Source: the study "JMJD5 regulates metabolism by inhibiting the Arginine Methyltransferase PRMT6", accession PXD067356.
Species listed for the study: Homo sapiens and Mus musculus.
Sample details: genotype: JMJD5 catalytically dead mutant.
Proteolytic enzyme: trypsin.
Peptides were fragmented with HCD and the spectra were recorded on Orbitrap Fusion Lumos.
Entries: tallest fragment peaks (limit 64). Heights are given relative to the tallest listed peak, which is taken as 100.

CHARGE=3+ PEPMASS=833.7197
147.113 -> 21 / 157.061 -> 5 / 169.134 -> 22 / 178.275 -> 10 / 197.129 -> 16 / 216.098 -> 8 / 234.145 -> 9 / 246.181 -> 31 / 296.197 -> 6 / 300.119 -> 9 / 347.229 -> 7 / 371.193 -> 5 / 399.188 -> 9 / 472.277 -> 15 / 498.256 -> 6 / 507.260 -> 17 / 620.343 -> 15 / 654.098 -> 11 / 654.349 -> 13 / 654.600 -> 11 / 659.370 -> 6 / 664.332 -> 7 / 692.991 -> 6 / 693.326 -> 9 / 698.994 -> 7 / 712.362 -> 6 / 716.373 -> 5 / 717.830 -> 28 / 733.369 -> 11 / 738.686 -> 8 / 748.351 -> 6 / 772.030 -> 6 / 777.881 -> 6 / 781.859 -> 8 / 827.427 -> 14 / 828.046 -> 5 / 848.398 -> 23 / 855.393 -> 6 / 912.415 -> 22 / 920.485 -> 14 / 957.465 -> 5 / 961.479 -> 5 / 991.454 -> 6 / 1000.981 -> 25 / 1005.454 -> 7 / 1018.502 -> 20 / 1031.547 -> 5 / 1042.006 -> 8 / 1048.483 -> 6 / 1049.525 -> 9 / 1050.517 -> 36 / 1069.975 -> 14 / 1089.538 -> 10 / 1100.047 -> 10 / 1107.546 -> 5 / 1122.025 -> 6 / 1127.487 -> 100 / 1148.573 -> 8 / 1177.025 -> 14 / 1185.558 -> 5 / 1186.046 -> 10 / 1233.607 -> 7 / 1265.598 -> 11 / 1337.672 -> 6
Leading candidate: [Acetyl]-MFGSSRGGVRGGQDQFNWEDVK 0.90
PTMs: acetylation on the N-terminus | Chemical formula: C107H159N33O35S | Theoretical neutral mass: 2498.1397 Da | Cleavages seen: 8 of 21 | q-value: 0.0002 | From protein: Multiple myeloma tumor-associated protein 2 (MMTAG2, Q9BU76) | Position in protein: 1-22 | Organism: Homo sapiens | Order taken from the database: M1-D14
Explained peaks:
* 1127.487 = b20²⁺
* 246.181 = y2
* 717.830 = b14²⁺
* 912.415 = b17²⁺
* 147.113 = y1
* 1177.025 = b21²⁺
* 1069.975 = b19²⁺
* 781.859 = b15²⁺
* 1005.454 = b18²⁺
* 855.393 = b16²⁺
* 828.046 = parent-NH3³⁺